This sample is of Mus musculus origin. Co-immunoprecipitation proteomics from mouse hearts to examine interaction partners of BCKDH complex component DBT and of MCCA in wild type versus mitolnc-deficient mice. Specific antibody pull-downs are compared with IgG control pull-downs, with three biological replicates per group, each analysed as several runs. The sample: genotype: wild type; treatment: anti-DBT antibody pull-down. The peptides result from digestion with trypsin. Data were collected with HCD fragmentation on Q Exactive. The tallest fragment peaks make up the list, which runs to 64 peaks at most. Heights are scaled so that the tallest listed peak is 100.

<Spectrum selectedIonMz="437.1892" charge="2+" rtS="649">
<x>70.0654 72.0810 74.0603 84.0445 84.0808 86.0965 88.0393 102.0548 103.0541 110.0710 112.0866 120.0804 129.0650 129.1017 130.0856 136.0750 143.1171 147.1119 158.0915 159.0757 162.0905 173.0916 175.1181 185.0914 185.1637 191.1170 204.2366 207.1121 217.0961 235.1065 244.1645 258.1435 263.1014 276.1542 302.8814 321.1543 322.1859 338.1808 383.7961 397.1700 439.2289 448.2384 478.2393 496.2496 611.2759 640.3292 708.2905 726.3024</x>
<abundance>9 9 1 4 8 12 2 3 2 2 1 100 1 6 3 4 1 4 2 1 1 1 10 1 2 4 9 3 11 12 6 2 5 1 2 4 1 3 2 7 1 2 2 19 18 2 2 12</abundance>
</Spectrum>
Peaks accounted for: 175.1181 is y1; 338.1808 is y2; 439.2289 is y3; 496.2496 is y4; 611.2759 is y5; 726.3024 is y6; 263.1014 is b2; 158.0915 is y1-NH3; 321.1543 is y2-NH3; 478.2393 is y4-H2O; 708.2905 is y6-H2O; 235.1065 is a2; 159.0757 is internal GT; 74.0603 is immonium T; 88.0393 is immonium D; 112.0866 is immonium R-NH3; 120.0804 is immonium F; 136.0750 is immonium Y
Proposed peptide: FDDGTYR
Posterior probability: 99%
Alternative assignments: none found
Modified residues: none
Molecular formula: C38H52N10O14
Calculated mass: 872.3664 Da
Matched intensity: 62%
Species: Mus musculus
Precursor neutral mass: 872.364 Da